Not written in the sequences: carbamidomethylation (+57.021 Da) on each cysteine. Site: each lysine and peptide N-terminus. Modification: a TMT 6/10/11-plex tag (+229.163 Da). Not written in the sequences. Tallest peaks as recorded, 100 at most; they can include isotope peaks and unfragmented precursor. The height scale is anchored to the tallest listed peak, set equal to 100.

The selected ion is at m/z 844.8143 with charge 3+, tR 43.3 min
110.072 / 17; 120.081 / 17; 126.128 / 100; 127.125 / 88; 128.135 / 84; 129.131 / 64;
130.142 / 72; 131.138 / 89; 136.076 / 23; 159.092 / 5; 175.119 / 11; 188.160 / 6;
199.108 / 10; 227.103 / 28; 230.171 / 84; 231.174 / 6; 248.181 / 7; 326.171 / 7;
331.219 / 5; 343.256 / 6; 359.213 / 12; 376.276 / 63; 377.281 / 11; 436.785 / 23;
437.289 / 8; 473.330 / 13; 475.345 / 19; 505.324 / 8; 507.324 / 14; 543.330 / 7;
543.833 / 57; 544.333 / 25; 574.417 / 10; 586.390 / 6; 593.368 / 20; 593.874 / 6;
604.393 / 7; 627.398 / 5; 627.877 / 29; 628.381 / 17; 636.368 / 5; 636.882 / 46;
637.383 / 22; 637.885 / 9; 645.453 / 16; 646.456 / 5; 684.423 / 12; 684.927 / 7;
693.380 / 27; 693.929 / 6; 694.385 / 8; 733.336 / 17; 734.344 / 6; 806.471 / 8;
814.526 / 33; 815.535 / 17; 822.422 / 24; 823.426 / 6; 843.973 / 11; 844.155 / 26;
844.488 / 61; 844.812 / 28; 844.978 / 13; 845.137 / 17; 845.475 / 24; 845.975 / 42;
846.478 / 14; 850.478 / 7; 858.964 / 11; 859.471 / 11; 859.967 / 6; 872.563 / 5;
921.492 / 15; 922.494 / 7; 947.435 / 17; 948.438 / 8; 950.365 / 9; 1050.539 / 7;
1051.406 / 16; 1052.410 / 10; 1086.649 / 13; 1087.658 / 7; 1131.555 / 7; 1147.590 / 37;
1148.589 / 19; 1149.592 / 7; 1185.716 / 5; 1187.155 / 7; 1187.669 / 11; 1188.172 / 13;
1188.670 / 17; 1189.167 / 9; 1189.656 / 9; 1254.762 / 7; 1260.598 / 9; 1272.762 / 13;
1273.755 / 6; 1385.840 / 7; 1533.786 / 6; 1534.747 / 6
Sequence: LKGDVDVSLPEVEGEMK - 0.99
Calculated mass: 2531.4125 Da; Precursor error: +3.4 ppm; Explained intensity: 65%; Bonds covered: 13 of 16; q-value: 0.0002; Protein: Neuroblast differentiation-associated protein AHNAK (AHNAK, Q09666); Location: 1337-1353; Species: Homo sapiens; Stretches of unproven order: K2-D4, V5-D6
Peak labels: 126.13 -> reporter ion | 131.14 -> reporter ion | 127.13 -> reporter ion | 128.14 -> reporter ion | 230.17 -> whole tag | 130.14 -> reporter ion | 129.13 -> reporter ion | 376.28 -> y1 | 543.83 -> b6++ | 636.88 -> b8++ | 1147.59 -> y8 | 627.88 -> b8-H2O++ | 227.10 -> internal PE | 844.81 -> parent+++ | 693.38 -> y4 | 544.33 -> b6++ isotope | 822.42 -> y5 | 436.79 -> b4++ | 637.38 -> b8++ isotope | 593.37 -> b7++ | 1148.59 -> y8 isotope | 628.38 -> b8-H2O++ isotope | 921.49 -> y6 | 507.32 -> y2 | 1086.65 -> b6 | 1272.76 -> b8 | 684.42 -> b9-H2O++ | 377.28 -> y1 isotope | 199.11 -> internal PE-CO | 637.89 -> b8++ 2nd isotope | 437.29 -> b4++ isotope | 694.39 -> y4 isotope | 806.47 -> b11++ | 1149.59 -> y8 2nd isotope | 1254.76 -> b8-H2O | 1087.66 -> b6 isotope | 684.93 -> b9-H2O++ isotope | 326.17 -> internal PEV | 1385.84 -> b9 | 922.49 -> y6 isotope | 1050.54 -> y7 | 593.87 -> b7++ isotope | 343.26 -> b1 | 231.17 -> whole tag isotope | 823.43 -> y5 isotope | 1273.76 -> b8 isotope | 872.56 -> b4 | 636.37 -> y3 | 1185.72 -> b7
Further peaks fit a co-eluting peptide: EMQDVDLAEVKPLVEK [z=3] - 733.34 -> b4 | 814.53 -> y5 | 947.44 -> b6 | 1131.56 -> b8 | 1260.60 -> b9

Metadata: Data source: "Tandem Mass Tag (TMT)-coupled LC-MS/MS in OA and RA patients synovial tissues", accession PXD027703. The sample was sourced from Homo sapiens. Sample conditions: run type: fraction series; material: synovial tissue; mixed groups: rheumatoid arthritis pools and osteoarthritis pools; extract: high pH reversed-phase peptide fraction. The enzyme used for digestion was trypsin. For these measurements the instrument was Q Exactive and fragmentation was done by HCD.